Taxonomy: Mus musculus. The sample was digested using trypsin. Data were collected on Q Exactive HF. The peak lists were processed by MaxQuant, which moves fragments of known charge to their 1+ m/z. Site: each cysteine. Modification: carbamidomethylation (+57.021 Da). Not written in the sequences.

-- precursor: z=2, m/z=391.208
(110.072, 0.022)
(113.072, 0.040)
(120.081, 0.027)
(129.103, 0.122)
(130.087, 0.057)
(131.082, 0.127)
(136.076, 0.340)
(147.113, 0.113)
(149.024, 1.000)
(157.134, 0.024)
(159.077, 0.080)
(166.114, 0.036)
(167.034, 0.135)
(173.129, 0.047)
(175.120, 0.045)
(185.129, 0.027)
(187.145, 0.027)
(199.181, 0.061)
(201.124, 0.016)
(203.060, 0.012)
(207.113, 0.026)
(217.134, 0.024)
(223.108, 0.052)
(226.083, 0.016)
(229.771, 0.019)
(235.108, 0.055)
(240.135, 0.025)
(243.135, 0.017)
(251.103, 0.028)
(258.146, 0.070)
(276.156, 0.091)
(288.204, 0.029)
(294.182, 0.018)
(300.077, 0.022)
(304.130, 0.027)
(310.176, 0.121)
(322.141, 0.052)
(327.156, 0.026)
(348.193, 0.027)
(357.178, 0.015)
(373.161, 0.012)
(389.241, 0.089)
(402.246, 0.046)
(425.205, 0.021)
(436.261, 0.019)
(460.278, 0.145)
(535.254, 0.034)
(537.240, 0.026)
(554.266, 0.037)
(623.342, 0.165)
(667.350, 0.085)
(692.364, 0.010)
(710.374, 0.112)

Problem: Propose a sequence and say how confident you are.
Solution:
- ASYALEK (confidence 0.99)

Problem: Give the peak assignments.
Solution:
- 129.10: y1-H2O
- 130.09: y1-NH3
- 131.08: a2
- 136.08: Y immonium
- 147.11: y1
- 159.08: b2
- 258.15: y2-H2O
- 276.16: y2
- 304.13: b3-H2O
- 322.14: b3
- 348.19: int(YAL)
- 389.24: y3
- 460.28: y4
- 623.34: y5
- 692.36: y6-H2O
- 710.37: y6

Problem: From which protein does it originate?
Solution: Melanoma-associated antigen D1 (Tro, Q6DIC6), residues 634 to 640.

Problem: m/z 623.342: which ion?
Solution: Peak m/z 623.342 -> y5: the last 5 residues (YALEK), charge 1+.

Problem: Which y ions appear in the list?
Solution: y1, y2, y3, y4, y5 and y6.

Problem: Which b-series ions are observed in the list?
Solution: b2 and b3.